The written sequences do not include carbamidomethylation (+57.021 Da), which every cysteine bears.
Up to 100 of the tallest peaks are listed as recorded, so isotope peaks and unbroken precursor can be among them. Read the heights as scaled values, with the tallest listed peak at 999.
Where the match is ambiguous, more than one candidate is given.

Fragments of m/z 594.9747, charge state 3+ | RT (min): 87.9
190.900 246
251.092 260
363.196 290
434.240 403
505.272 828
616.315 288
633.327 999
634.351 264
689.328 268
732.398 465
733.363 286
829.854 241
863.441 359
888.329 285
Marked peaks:
y3 +STR 363.196
y4 +A 434.240
y5 +A 505.272
y6 +Q 633.327
y7 +V 732.398
y8 +M 863.441
y6-NH3 616.315
Hits:
1. ITTSLFQEMVQAASTR 90%
Formula: C76H127N21O26S
Bonds covered: 6 of 15
From protein: DhaL domain-containing protein (SP_0443, A0A0H2UNS2)
Neutral mass: 1781.902 Da
Stretches of unproven order: I1-E8, S14-R16

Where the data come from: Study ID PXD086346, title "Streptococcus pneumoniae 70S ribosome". Species of origin: Streptococcus pneumoniae TIGR4. Digestion protease: trypsin. Analysis was carried out on Q Exactive HF.